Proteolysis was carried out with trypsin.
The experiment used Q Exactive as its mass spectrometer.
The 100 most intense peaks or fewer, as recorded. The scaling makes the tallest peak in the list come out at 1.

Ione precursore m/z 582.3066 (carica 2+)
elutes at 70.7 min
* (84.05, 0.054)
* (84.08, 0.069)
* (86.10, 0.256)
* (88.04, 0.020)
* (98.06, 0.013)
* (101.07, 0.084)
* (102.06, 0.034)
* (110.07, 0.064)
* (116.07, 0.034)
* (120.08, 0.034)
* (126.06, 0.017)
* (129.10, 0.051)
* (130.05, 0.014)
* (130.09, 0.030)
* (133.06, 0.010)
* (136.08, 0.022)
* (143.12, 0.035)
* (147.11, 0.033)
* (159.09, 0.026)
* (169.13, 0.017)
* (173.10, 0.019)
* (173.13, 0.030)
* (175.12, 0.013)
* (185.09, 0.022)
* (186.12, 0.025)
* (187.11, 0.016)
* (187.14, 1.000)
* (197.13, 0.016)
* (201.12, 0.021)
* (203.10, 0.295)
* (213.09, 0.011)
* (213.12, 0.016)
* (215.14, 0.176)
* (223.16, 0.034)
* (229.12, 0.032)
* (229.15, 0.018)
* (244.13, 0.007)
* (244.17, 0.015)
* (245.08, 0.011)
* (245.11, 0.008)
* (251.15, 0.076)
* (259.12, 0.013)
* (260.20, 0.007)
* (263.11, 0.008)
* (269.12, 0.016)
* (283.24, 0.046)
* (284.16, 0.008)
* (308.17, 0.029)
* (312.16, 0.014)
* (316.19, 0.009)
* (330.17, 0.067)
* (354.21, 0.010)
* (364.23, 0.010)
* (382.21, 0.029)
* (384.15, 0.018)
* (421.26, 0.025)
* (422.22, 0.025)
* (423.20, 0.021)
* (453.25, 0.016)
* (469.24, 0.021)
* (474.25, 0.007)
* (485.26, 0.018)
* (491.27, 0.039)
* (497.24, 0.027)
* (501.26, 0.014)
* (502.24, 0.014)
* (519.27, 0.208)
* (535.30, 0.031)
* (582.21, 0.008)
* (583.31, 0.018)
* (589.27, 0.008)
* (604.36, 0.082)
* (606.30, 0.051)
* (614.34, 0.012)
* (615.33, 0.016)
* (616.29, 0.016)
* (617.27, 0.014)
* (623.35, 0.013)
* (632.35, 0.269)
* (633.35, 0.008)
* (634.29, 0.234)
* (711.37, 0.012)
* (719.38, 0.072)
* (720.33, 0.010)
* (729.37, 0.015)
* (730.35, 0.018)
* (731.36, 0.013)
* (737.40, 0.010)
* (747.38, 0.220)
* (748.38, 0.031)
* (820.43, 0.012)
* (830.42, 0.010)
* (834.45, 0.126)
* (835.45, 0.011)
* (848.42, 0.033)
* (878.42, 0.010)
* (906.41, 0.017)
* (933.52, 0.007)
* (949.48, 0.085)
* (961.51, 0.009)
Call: TIDPNGLHIPS
Conf.: very high
Close rivals: nothing close
PTMs: none
Elemental formula: C51H82N14O17
Calculated mass: 1162.5982 Da
Error: +0.4 ppm
Share of listed intensity explained: 63%
Bond coverage: 7 of 10
Measured neutral mass: 1162.599 Da
Specificity: one end was not made by the enzyme
Residues the ladder does not order: T1-I2, G6-L7, P10-S11
Assigned peaks:
- a2, 187.14
- y2, 203.10
- int. PNGLHI, 632.35
- Imm-L/I, 86.10
- int. PNGLH, 519.27
- b2, 215.14
- y8, 834.45
- y9, 949.48
- int. LH, 251.15
- y7-H2O, 719.38
- b3, 330.17
- Imm-H, 110.07
- int. LH-CO, 223.16
- b8, 848.42
- int. ID, 229.12
- int. GLH, 308.17
- int. PNGL, 382.21
- int. NGLH, 422.22
- int. GLHI, 421.26
- y2-H2O, 185.09
- int. ID-CO, 201.12
- y1-H2O, 88.04
- int. DPNG, 384.15
- b2-H2O, 197.13
- int. PNG, 269.12
- y4, 453.25
- b3-H2O, 312.16
- y6, 623.35
- b7, 711.37
- a8, 820.43
- int. DP, 213.09
- y8 M+1, 835.45
- int. LHI, 364.23
- b8-H2O, 830.42
- y7, 737.40
- b9, 961.51
- y3, 316.19
- int. PNGLHI M+1, 633.35
- a9, 933.52